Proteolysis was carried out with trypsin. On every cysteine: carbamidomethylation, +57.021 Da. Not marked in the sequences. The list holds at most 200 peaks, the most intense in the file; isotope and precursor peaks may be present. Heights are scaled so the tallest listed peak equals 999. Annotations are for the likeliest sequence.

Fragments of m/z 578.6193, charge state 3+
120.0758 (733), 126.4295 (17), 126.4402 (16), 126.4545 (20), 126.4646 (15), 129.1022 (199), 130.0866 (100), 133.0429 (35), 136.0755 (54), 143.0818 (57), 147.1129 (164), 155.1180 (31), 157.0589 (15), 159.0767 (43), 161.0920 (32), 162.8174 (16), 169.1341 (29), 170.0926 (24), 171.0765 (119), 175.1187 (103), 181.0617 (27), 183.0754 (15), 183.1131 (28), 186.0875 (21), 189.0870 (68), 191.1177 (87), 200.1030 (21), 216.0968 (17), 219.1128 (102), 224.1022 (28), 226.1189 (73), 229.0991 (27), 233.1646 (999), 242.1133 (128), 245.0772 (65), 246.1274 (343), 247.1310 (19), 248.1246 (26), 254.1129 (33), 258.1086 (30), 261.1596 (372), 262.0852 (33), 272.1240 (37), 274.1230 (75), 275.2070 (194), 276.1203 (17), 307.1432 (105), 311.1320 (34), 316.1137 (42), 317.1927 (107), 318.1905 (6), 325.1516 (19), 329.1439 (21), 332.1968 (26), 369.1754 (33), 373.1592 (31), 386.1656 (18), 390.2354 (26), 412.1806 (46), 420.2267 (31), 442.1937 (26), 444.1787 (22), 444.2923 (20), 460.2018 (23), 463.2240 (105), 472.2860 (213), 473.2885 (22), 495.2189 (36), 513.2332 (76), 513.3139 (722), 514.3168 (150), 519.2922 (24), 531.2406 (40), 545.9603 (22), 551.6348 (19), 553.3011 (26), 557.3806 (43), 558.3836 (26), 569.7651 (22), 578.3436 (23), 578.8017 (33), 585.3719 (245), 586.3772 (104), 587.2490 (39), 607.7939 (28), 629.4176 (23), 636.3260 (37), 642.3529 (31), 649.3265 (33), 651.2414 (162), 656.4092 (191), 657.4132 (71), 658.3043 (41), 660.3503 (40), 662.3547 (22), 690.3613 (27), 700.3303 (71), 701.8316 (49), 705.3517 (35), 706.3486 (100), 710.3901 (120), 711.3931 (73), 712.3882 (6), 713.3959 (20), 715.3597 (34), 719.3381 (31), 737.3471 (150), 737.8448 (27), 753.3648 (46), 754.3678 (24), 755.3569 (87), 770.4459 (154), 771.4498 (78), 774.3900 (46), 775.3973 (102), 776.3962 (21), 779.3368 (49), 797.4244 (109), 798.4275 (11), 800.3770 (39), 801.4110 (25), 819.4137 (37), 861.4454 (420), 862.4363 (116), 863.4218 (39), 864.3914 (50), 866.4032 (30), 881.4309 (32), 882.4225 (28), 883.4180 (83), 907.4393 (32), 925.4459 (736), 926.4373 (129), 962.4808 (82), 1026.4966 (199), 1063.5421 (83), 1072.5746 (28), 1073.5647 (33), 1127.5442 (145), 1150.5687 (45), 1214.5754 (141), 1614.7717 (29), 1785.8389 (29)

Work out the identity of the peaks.
ion	m/z
y1-H2O	129.10
y1-NH3	130.09
immonium Y	136.08
y1	147.11
a2	233.16
STS-H2O internal	258.11
b2	261.16
y2	275.21
STS internal	276.12
b3	332.20
y3	390.24
y7²⁺	463.22
y4	553.30
y10²⁺	607.79
PQM[Oxidation]YD internal	651.24
y11²⁺	658.30
y5	700.33
y12²⁺	701.83
y13-CH4SO²⁺	705.35
y13²⁺	737.35
y13²⁺ M+1	737.84
PQM[Oxidation]YDK internal	779.34
y7-CH4SO	861.45
y7-H2O	907.44
y7	925.45
y8	1026.50
y9-CH4SO	1063.54
y9	1127.54
y10-CH4SO	1150.57
y10	1214.58

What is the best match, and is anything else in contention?
LFASTSTTPQM[Oxidation]YDKK
ID confidence: 99%
Also possible: none in contention

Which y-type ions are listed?
y1, y2, y3, y4, y5, y7, y8, y9, y10, y11, y12 and y13.

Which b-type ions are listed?
b2 and b3.

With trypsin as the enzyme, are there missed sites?
1 skipped, after K14.

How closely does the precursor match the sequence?
theoretical_mz=578.6187; error=+1.1 ppm.